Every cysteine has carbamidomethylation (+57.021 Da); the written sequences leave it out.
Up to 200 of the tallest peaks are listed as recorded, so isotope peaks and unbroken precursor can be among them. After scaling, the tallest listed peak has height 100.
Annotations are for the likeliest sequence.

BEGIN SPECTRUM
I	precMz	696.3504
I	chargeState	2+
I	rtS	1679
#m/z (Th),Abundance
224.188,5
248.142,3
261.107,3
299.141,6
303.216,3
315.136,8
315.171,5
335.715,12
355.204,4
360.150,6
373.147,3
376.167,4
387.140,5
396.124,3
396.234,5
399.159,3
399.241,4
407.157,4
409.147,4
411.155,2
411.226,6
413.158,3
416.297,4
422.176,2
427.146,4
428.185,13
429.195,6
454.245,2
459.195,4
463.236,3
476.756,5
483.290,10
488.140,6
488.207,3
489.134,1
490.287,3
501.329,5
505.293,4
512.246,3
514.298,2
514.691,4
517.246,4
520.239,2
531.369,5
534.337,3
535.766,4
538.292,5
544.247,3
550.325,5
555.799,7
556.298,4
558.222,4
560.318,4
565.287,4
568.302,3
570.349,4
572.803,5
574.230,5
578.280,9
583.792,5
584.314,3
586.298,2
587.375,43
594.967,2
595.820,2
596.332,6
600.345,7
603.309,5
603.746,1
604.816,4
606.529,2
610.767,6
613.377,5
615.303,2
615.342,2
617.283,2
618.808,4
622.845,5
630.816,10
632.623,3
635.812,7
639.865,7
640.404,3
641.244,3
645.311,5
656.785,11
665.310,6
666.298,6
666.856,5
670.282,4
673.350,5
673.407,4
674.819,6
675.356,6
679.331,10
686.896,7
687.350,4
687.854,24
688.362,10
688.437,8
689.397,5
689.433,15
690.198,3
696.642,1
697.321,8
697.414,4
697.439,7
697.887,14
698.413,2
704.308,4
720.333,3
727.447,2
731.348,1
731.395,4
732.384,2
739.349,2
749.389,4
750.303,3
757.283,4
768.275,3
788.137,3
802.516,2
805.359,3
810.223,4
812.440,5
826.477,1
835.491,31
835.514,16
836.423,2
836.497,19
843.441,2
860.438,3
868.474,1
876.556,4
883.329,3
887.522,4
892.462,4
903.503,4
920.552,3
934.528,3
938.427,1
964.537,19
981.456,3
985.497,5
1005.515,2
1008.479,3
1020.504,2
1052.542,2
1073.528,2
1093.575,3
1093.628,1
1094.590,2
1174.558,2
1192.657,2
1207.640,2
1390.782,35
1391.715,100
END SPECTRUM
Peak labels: b3 299.141, y2 303.216, b4-NH3 411.155, b4 428.185, y9-H2O²⁺ 538.292, y5-NH3 570.349, y5 587.375, precursor-H2O²⁺ 687.350, precursor-NH3²⁺ 687.854, precursor-NH3²⁺+i 688.362, b6 704.308, b7 805.359, y7 835.491, y7+i 836.497, y8 964.537, y9 1093.575, y10 1207.640, precursor 1391.715
Assignment: [+42.0106]-AANEEFTGNLKR - 0.90
Chemical formula: C59H94N18O21
Matched intensity: 32%
Cleavages seen: 7 of 11

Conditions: The specimen is from Arabidopsis thaliana. The protease used was trypsin. The measurements used timsTOF Pro as the mass spectrometer and CID for fragmentation.